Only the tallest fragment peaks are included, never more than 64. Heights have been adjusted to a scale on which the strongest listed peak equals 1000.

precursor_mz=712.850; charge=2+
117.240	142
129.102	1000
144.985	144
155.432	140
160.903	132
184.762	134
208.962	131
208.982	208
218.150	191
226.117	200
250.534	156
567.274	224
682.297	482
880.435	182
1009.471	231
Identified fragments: 218.150 [y2] | 567.274 [y5] | 682.297 [y6] | 880.435 [y8] | 1009.471 [y9] | 129.102 [y1-H2O]
Proposed sequence: TDKAEVVN[Deamidated]GYEAK
How sure: probable
Elemental formula: C61H97N15O24 | Matched intensity: 62% | Cleavages seen: 5 of 12 | Source protein: Ankyrin repeat domain-containing protein 13A (ANKRD13A, Q8IZ07) | Organism: Homo sapiens | Observed mass: 1423.685 Da

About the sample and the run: Sample: Homo sapiens. Sample conditions: run type: fraction series; material: kidney cortex biopsy, pooled; fraction: gel slice 10. Enzymatic digestion was performed using trypsin. Acquisition instrument: Q Exactive HF.